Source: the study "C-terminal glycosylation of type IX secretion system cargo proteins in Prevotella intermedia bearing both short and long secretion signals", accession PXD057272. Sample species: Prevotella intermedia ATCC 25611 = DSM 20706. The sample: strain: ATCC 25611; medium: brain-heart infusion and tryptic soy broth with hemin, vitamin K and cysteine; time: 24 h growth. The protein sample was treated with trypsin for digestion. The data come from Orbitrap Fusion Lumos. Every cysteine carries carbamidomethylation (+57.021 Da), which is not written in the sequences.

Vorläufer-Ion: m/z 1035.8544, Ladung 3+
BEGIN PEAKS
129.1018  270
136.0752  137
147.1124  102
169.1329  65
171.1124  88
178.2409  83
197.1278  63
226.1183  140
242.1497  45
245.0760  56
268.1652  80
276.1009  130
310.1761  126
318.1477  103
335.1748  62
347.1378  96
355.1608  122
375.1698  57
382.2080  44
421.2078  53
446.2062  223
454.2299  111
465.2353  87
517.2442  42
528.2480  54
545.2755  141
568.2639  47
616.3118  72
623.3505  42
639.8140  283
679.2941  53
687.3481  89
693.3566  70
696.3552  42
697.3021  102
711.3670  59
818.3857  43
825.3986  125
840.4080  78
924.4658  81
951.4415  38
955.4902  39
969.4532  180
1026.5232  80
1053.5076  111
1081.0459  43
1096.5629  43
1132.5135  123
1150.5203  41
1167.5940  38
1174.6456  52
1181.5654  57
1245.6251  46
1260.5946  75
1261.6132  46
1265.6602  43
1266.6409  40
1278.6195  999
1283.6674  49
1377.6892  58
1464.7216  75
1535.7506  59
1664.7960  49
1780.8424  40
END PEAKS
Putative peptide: VAM(ox)QVAAMKPVALDEASVPQEVKEEEYK - secure, 99%
Modified residues: oxidation on M3
Formula: C135H221N33O46S2
Error: +0.1 ppm
Cleavages seen: 20 of 27
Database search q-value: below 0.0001
Precursor neutral mass: 3104.541 Da
Identified fragments: 147.1124: y1 | 310.1761: y2 | 568.2639: y4 | 697.3021: y5 | 825.3986: y6 | 924.4658: y7 | 1053.5076: y8 | 1181.5654: y9 | 1278.6195: y10 | 639.8140: y10²⁺ | 1377.6892: y11 | 1464.7216: y12 | 1535.7506: y13 | 1664.7960: y14 | 1245.6251: y22²⁺ | 171.1124: b2 | 318.1477: b3 | 446.2062: b4 | 545.2755: b5 | 616.3118: b6 | 687.3481: b7 | 818.3857: b8 | 129.1018: y1-H2O | 421.2078: y3-H2O | 679.2941: y5-H2O | 382.2080: b4-CH4SO | 528.2480: b5-NH3 | 623.3505: b7-CH4SO | 465.2353: b9-NH3²⁺ | 169.1329: internal-PV-CO | 197.1278: internal-PV | 226.1183: internal-PQ | 242.1497: internal-VAA | 245.0760: internal-DE | 268.1652: internal-PVA | 276.1009: internal-M(ox)Q | 347.1378: internal-AM(ox)Q | 355.1608: internal-PQE | 375.1698: internal-M(ox)QV | 454.2299: internal-VPQE | 711.3670: internal-PQEVKE | 136.0752: immonium Y